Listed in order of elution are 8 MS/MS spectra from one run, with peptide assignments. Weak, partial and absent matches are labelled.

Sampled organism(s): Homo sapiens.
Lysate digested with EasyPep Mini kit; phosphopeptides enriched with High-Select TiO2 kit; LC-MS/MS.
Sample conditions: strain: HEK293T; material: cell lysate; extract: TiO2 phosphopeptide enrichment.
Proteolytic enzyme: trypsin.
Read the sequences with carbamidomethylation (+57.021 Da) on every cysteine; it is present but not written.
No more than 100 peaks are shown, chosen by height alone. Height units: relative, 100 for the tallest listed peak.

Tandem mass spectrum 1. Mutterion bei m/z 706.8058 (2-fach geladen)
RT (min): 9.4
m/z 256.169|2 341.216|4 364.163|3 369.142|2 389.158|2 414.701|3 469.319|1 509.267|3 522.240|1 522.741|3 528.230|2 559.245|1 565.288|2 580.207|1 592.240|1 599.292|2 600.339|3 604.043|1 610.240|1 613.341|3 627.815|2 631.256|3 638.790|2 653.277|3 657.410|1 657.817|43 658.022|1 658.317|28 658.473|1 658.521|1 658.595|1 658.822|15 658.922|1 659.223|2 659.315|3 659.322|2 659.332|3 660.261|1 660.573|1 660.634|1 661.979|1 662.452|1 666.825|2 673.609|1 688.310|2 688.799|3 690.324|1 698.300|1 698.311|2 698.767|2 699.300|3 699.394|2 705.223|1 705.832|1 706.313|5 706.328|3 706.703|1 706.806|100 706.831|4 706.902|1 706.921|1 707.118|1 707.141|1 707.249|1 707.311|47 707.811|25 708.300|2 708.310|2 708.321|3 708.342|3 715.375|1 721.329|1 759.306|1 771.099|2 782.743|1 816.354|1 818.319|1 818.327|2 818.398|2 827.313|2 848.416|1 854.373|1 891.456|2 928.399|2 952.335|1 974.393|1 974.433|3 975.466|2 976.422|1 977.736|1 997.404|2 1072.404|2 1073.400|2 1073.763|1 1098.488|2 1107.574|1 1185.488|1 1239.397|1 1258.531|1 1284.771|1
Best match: RASEDTTSGS[+79.9663]PPK (0.60); else RASEDTTS[+79.9663]GSPPK (0.15); else RASEDT[+79.9663]TSGSPPK (0.10); else RASEDTT[+79.9663]SGSPPK (0.05)
These differ only in where the modification sits.
Species: Homo sapiens
Precursor neutral mass: 1411.597 Da
Peak assignments under the best match: 341.216: y3, 559.245: b5, 657.817: precursor-H3PO4++, 658.317: precursor-H3PO4++ isotope, 698.300: precursor-NH3++, 854.373: y8, 974.433: b10-H3PO4, 1072.404: b10, 1073.400: b10 isotope, 1185.488: y11

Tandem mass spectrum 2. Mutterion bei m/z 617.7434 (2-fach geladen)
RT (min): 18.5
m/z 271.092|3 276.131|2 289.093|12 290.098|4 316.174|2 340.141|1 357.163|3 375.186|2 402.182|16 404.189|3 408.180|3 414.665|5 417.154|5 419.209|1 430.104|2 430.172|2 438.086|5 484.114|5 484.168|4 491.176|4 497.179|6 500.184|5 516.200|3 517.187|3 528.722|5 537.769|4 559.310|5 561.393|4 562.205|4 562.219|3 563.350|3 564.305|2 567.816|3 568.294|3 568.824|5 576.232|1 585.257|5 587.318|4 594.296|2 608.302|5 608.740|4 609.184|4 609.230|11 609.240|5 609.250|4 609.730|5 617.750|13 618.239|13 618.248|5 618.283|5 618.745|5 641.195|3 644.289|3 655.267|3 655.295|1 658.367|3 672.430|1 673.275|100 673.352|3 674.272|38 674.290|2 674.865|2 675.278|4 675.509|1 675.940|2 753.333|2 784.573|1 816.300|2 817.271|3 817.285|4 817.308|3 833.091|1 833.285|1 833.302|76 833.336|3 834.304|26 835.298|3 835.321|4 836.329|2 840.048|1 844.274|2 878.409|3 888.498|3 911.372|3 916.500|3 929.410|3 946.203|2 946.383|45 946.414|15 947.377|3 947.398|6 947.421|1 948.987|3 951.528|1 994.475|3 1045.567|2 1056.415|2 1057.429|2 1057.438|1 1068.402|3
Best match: CQICPY[+79.9663]ASR (0.45); else CQLCPY[+79.9663]ASR (0.45)
Leucine and isoleucine cannot be told apart here.
Precursor neutral mass: 1233.472 Da
Peak assignments under the best match: 289.093: b2, 290.098: b2 isotope, 402.182: b3, 417.154: y6++, 528.722: y8-H2O++, 562.205: b4, 608.740: precursor-H2O++, 609.230: precursor-NH3++, 609.240: precursor-H2O++ isotope, 609.730: precursor-NH3++ isotope, 655.267: y5-H2O, 673.275: y5, 674.272: y5 isotope, 675.278: y5 2nd isotope, 833.302: y6, 834.304: y6 isotope, 946.383: y7, 1056.415: y8-H2O, 1057.429: y8-NH3

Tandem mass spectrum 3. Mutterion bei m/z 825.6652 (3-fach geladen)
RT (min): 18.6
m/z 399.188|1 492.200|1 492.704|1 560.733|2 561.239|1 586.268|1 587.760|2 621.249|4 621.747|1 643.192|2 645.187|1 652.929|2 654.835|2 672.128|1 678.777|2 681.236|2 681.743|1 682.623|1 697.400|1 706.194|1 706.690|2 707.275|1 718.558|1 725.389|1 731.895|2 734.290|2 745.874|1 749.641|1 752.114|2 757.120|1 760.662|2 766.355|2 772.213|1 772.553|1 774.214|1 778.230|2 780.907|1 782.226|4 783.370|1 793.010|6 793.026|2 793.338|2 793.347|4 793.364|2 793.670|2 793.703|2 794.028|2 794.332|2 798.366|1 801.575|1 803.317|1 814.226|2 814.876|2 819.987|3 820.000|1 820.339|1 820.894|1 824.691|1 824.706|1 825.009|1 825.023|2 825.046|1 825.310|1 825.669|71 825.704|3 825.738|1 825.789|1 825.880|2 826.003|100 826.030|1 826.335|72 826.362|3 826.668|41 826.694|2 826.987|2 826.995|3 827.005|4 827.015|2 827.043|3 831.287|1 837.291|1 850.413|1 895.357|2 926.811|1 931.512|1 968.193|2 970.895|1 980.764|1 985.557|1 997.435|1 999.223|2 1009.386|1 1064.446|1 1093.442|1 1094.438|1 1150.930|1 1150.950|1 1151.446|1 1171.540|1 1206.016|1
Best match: RTEARSS[+79.9663]DEENGPPSS[+79.9663]PDLDR (0.30); else RTEARS[+79.9663]SDEENGPPSS[+79.9663]PDLDR (0.25); else RT[+79.9663]EARSSDEENGPPSS[+79.9663]PDLDR (0.15); else RTEARSS[+79.9663]DEENGPPS[+79.9663]SPDLDR (0.05); else something unlisted (0.25)
These differ only in where the modification sits.
Precursor neutral mass: 2473.974 Da
Peak assignments under the best match: 492.200: b8++, 492.704: b8++ isotope, 560.733: y10++, 561.239: y10++ isotope, 621.249: b10++, 621.747: b10++ isotope, 793.010: precursor-H3PO4+++, 793.338: precursor-H3PO4+++ isotope, 793.347: precursor-H3PO4+++ isotope, 793.670: precursor-H3PO4+++ 2nd isotope, 798.366: b15-H3PO4++, 819.987: precursor-NH3+++, 825.669: precursor+++, 1009.386: y17++, 1093.442: b19++, 1150.930: b20++

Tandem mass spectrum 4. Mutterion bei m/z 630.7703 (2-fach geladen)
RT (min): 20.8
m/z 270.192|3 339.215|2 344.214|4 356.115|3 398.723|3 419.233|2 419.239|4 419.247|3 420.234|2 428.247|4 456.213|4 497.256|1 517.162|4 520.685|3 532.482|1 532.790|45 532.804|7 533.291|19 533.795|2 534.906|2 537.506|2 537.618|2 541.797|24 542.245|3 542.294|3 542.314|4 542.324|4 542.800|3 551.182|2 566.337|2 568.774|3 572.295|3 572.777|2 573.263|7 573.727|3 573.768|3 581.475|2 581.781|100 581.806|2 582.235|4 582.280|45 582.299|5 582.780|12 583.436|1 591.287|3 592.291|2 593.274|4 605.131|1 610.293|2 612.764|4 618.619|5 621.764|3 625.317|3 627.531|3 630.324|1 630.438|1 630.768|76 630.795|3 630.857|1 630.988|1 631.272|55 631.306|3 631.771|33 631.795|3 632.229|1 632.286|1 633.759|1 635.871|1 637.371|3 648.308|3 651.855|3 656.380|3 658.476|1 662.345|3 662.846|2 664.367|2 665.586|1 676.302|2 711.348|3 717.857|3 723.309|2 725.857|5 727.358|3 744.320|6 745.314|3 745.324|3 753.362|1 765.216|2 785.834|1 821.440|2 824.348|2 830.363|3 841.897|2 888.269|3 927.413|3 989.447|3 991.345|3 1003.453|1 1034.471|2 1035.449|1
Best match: RLS[+79.9663]THS[+79.9663]PFR (0.95)
Theoretical neutral mass: 1259.5213 Da
Mass error: +3.7 ppm
Cleavages seen: 4 of 8
Species: Homo sapiens
Precursor neutral mass: 1259.526 Da
Peak assignments: 270.192: b2, 339.215: b3-H3PO4, 419.239: y3, 581.781: precursor-H3PO4++, 582.280: precursor-H3PO4++ isotope, 582.780: precursor-H3PO4++ 2nd isotope, 621.764: precursor-H2O++, 625.317: y5-H3PO4, 630.768: precursor++, 723.309: y5, 744.320: b6-H3PO4, 745.324: b6-H3PO4 isotope, 824.348: y6, 991.345: y7

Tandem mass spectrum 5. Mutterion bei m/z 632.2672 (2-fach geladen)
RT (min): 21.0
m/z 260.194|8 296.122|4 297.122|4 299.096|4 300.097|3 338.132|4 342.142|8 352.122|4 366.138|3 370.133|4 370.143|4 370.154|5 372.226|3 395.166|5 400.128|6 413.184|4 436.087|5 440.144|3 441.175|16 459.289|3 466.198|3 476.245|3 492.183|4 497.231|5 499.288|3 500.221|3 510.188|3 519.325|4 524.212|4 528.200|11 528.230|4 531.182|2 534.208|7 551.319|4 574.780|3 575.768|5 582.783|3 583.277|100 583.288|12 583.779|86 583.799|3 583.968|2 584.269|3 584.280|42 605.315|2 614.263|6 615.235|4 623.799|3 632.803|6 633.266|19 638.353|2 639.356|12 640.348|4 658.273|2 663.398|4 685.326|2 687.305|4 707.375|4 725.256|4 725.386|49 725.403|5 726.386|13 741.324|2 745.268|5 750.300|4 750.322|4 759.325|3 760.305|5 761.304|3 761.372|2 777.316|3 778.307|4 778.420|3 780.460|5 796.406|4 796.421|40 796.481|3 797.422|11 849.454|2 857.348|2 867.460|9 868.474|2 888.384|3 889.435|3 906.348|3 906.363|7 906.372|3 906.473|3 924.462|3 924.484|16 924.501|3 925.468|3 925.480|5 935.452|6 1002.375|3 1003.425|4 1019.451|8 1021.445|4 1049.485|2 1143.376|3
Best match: GS[+79.9663]DGAASSYQLK (0.99)
Theoretical neutral mass: 1262.5180 Da
Mass error: +1.5 ppm
Cleavages seen: 7 of 11
Species: Homo sapiens
Precursor neutral mass: 1262.520 Da
Peak assignments: 260.194: y2, 299.096: b4-H3PO4, 370.133: b5-H3PO4, 441.175: b6-H3PO4, 466.198: internal SSYQ, 551.319: y4, 583.277: precursor-H3PO4++, 583.779: precursor-H3PO4++ isotope, 615.235: b8-H3PO4, 638.353: y5, 707.375: y6-H2O, 725.386: y6, 726.386: y6 isotope, 778.307: b9-H3PO4, 796.421: y7, 797.422: y7 isotope, 849.454: y8-H2O, 867.460: y8, 906.363: b10-H3PO4, 906.473: y9-H2O, 924.484: y9, 925.480: y9 isotope, 1019.451: b11-H3PO4

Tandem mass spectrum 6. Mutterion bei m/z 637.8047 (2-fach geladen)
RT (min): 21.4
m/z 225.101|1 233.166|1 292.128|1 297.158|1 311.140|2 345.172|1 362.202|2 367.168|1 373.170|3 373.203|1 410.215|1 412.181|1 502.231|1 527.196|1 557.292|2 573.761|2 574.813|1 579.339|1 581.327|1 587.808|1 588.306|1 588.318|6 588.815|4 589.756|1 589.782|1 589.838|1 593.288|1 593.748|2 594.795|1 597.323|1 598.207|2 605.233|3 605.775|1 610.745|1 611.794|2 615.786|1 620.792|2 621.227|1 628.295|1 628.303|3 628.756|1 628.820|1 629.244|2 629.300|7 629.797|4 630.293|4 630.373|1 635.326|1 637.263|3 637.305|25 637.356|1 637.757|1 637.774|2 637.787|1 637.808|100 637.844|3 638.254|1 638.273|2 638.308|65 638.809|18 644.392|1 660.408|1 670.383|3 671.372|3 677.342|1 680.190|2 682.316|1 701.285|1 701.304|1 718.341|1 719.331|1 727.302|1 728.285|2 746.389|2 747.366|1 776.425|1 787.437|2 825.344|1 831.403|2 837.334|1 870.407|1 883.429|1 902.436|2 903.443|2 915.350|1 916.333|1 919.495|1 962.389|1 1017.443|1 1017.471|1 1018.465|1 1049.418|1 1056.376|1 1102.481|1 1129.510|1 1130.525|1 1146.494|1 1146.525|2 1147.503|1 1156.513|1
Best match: KEDALLY[+79.9663]QSK (0.99)
Theoretical neutral mass: 1273.5955 Da
Mass error: -0.5 ppm
Cleavages seen: 7 of 9
Species: Homo sapiens
Precursor neutral mass: 1273.595 Da
Peak assignments: 345.172: a3, 362.202: y3, 373.170: b3, 557.292: b5, 573.761: y9++, 605.233: y4, 629.300: precursor-NH3++, 629.797: precursor-NH3++ isotope, 630.293: precursor-NH3++ 2nd isotope, 637.808: precursor++, 670.383: b6, 701.285: y5-NH3, 831.403: y6, 902.436: y7, 903.443: y7 isotope, 1017.471: y8, 1146.494: y9, 1147.503: y9 isotope

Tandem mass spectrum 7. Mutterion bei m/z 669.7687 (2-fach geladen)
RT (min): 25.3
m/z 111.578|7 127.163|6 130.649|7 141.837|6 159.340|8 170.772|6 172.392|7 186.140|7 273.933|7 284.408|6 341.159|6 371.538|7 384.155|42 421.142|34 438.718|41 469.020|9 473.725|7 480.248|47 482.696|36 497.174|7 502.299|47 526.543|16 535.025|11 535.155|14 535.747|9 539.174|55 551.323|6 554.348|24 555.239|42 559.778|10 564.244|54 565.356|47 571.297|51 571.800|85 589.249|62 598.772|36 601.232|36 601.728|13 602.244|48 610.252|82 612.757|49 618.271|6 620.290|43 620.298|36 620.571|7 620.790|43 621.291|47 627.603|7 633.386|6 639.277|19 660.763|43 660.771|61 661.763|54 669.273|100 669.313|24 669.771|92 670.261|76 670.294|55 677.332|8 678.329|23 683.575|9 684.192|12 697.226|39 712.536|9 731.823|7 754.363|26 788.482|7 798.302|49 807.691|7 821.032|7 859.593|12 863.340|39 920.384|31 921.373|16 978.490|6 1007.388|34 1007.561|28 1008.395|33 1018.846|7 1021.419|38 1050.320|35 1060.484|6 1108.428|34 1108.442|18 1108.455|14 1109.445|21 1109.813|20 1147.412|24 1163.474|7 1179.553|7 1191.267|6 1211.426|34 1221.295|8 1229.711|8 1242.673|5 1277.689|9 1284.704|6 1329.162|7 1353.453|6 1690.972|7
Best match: TETSY[+79.9663]LEMER (0.90)
Theoretical neutral mass: 1337.5210 Da
Mass error: +1.3 ppm
Cleavages seen: 4 of 9
Species: Homo sapiens
Precursor neutral mass: 1337.523 Da
Peak assignments: 564.244: y4, 660.763: precursor-H2O++, 669.771: precursor++, 677.332: y5, 1007.388: y7, 1008.395: y7 isotope, 1108.442: y8, 1109.445: y8 isotope

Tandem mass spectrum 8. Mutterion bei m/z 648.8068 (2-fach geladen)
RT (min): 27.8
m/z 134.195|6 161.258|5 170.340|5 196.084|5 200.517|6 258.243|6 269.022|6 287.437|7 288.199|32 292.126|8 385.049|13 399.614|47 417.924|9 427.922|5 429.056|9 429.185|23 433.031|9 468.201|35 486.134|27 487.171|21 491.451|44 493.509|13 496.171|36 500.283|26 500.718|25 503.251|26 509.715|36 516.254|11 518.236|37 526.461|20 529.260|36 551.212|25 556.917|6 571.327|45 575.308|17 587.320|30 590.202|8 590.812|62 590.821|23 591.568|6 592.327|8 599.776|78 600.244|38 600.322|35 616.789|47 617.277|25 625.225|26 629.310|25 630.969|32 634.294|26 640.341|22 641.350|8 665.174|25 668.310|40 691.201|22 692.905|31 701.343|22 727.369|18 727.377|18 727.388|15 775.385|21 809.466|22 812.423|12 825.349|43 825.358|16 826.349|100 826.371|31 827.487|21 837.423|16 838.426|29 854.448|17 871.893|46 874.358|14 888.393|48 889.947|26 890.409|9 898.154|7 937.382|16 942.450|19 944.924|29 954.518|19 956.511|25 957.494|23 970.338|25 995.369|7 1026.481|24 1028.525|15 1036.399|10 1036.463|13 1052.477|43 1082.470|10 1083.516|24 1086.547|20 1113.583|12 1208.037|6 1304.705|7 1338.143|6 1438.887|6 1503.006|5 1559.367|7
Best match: IMVQSAS[+79.9663]PDIR (0.50); else IMVQS[+79.9663]ASPDIR (0.40)
These differ only in where the modification sits.
Species: Homo sapiens
Precursor neutral mass: 1295.599 Da
Peak assignments under the best match: 288.199: y2, 468.201: y8-H2O++, 500.283: y4, 518.236: y9-NH3++, 640.341: y6-H3PO4, 727.377: y7-H3PO4, 825.349: y7, 954.518: y9-H3PO4, 1052.477: y9